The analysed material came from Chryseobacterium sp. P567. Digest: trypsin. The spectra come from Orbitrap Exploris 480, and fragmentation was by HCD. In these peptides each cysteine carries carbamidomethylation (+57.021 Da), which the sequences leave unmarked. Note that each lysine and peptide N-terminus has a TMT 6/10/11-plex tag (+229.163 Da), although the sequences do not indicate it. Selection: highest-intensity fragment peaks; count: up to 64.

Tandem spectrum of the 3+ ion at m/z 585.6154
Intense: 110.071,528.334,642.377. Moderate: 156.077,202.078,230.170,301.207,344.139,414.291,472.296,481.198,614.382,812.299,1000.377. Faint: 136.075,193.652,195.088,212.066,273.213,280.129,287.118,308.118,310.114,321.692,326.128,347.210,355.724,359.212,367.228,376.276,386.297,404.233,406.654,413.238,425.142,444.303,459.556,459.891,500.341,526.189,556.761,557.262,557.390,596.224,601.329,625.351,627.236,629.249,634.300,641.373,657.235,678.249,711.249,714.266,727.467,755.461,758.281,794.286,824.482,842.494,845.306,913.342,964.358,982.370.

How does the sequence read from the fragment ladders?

The precursor ion at m/z 585.6154 carries charge 3+, so its neutral mass is 1753.824 Da.

Beginning at water plus a proton (19.018), read the y ions from the C-terminus:
y1 156.077: +137.059 = H
y2 287.118: +131.041 = M
y3 344.139: +57.021 = G
y4 481.198: +137.059 = H
y5 596.224: +115.026 = D
y6 711.249: +115.025 = D
y7 812.299: +101.050 = T
y8 913.342: +101.043 = T
y9 1000.377: +87.035 = S
The last y ion falls 754.45 short of MH+, which corresponds to a stretch that the mass alone does not identify

b series (read from the N-terminus; start 1.007, a proton):
b1 301.207: +300.200 = A with the terminal +229.16
b2 414.291: +113.084 = L/I
b3 528.334: +114.043 = N
b4 642.377: +114.043 = N
b5 755.461: +113.084 = L/I
b6 842.494: +87.033 = S

It matches ALNNLSTTDDHGMH, which is 1753.826 Da by calculation. The mass differences alone cannot distinguish L from I.

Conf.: 99%
Interpreted peaks: y1 156.08 | y2 287.12 | y3 344.14 | y4 481.20 | y5 596.22 | y6 711.25 | y7 812.30 | y7^2 406.65 | y8 913.34 | y9 1000.38 | b1 301.21 | b2 414.29 | b3 528.33 | b4 642.38 | b5 755.46 | b6 842.49 | y3-H2O 326.13 | y7-H2O 794.29 | y9-H2O 982.37 | b4-NH3 625.35 | b6-H2O 824.48 | a1 273.21 | a2 386.30 | a3 500.34 | a4 614.38 | a5 727.47 | int. HG 195.09 | int. DHG 310.11 | int. DDHG 425.14 | Imm-H 110.07 | cleaved tag 230.17